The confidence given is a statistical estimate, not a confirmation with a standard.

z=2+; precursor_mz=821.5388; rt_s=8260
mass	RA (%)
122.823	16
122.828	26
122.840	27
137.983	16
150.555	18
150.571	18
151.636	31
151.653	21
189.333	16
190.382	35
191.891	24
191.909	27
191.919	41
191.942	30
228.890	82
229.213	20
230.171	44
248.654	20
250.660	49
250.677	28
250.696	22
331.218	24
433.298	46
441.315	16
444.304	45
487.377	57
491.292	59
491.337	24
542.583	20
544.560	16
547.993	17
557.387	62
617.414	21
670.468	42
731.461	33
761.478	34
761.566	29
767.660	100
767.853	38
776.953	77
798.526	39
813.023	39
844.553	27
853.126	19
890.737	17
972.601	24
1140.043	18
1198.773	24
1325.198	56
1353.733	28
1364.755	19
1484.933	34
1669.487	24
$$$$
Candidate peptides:
1. (tmt)-TLIIQLNAIGK(tmt) - 99%
Molecular formula: C70[13C]8H138N16[15N]2O19
Theoretical neutral mass: 1641.0595 Da
Intensity explained: 27%
Observed mass: 1641.063 Da
Fragment annotation: y2 = 433.298, y4 = 617.414, y5 = 731.461, y6 = 844.553, y7 = 972.601, y9 = 1198.773, b1 = 331.218, b2 = 444.304, b3 = 557.387, b4 = 670.468, b5 = 798.526, precursor-17^2 = 813.023, whole tag = 230.171

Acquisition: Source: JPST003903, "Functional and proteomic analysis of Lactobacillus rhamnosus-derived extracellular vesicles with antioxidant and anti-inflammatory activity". Taxonomy: Lacticaseibacillus rhamnosus. Conditions of this sample: strain: BS-Pro-8 (KCTC 15876BP); material: bacterial vesicles (extracellular vesicles and cell-derived vesicles, pooled); method: TMT 6-plex, nano-LC C18, Orbitrap Exploris 480; tmt channels: extracellular vesicles and cell-derived vesicles. Digestion of the proteins employed trypsin. Frag. method: HCD.